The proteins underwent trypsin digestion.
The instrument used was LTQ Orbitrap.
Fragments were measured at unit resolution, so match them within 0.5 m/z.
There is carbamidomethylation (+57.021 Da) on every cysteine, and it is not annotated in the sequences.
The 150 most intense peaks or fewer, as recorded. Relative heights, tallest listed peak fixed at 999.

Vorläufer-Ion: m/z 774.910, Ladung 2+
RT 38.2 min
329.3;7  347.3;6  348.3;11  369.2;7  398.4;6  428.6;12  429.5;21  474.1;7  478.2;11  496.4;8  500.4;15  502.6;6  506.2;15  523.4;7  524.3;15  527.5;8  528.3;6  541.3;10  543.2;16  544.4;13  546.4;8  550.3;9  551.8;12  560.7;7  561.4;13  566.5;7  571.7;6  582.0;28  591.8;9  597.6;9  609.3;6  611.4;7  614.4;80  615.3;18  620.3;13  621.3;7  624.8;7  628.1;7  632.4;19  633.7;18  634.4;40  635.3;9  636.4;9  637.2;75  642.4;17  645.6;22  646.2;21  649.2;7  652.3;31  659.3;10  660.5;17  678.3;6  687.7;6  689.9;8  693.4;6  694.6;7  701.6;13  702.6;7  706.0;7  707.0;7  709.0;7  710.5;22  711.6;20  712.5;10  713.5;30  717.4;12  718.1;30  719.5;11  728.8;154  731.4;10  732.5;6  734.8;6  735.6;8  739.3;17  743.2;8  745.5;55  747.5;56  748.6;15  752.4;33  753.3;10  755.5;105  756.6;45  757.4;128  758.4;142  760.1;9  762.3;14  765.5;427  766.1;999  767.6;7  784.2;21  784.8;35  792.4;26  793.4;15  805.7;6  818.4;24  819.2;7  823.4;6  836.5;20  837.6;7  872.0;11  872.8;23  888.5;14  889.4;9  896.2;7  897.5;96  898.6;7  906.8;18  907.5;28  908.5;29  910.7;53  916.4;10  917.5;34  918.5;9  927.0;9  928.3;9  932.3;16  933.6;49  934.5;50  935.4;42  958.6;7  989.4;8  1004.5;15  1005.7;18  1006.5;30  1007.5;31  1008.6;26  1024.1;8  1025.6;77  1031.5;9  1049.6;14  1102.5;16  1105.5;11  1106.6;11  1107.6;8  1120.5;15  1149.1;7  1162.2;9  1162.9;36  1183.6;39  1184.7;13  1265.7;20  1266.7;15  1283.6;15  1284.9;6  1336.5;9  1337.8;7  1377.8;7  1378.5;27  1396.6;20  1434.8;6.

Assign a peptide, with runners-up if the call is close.
* EEQHQLAVNAYLK(+6) (0.99)

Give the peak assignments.
y3 (429.5); y10²⁺ (582.0); y5 (614.4); y5+i (615.3); b5-H2O (634.4); b5 (652.3); y12²⁺ (710.5); y6 (713.5); b6-H2O (747.5); b6-H2O+i (748.6); b6 (765.5); parent-H2O²⁺ (766.1); b7-H2O (818.4); b7-H2O+i (819.2); b7 (836.5); b7+i (837.6); y8 (897.5); y8+i (898.6); a8 (907.5); b8-H2O (917.5); y9 (1025.6); y10 (1162.9); b11-H2O (1265.7); b11-H2O+i (1266.7); b12-H2O (1378.5)

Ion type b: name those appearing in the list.
b5, b6 and b7.

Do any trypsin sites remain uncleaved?
It has none.